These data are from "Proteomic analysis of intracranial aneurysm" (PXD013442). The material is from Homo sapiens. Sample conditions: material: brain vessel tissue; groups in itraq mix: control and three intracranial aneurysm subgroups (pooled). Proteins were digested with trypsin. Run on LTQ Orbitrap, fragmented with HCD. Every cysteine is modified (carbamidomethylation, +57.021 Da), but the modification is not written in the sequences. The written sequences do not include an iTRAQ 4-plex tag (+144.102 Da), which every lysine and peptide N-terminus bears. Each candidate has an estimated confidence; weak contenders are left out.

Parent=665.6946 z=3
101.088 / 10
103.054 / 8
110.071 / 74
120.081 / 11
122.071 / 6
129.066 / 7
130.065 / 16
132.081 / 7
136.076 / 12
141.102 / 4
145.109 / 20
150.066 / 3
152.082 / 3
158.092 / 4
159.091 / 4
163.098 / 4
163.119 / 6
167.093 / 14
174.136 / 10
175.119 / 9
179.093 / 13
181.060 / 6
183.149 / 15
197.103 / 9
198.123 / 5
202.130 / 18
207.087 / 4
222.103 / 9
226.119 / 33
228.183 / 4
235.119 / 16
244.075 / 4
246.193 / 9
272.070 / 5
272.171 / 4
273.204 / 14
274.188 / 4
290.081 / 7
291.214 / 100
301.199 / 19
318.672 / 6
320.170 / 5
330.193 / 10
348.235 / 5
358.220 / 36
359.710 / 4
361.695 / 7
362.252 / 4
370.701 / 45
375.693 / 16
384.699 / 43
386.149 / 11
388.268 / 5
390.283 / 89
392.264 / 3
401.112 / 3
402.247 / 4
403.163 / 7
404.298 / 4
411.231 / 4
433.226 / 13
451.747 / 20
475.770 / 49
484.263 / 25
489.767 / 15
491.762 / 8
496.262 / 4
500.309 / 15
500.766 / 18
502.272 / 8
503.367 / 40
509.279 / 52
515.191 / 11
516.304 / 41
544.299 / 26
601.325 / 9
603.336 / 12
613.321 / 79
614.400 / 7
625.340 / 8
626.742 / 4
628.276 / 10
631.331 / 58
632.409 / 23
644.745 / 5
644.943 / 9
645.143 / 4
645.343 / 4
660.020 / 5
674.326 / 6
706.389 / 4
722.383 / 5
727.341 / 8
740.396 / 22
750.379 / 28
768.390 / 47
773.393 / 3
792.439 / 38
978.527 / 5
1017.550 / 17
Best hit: GVGWSHPLPQCEIVK, 0.99
Modifications: only the fixed ones | Elemental formula: C85[13C]6H143N23[15N]2O23S | Source protein: C4b-binding protein alpha chain (C4BPA, P04003) | Location: 160-174 | Residues the ladder does not order: P9-Q10
Fragment matches: y1 291.21; y2 390.28; y3 503.37; y4 632.41; y5 792.44; y7 1017.55; y7++ 509.28; b1 202.13; b2 301.20; b3 358.22; b4 544.30; b5 631.33; b6 768.39; b6++ 384.70; b7++ 433.23; b8 978.53; b8++ 489.77; y1-NH3 274.19; y4-H2O 614.40; y6-H2O++ 451.75; y7-NH3++ 500.77; b5-H2O 613.32; b6-H2O 750.38; b6-H2O++ 375.69; a1 174.14; a2 273.20; a4 516.30; a5 603.34; a6 740.40; parent-NH3+++ 660.02; int. PQ-CO 198.12; int. PQ 226.12; int. HP 235.12; int. CE-H2O 272.07; int. CE 290.08; int. PQC 386.15; int. CEI 403.16; int. PQCE 515.19; int. PQCEI 628.28; int. PQCEIV 727.34; imm(H) 110.07; imm(W) 159.09; cleaved tag 145.11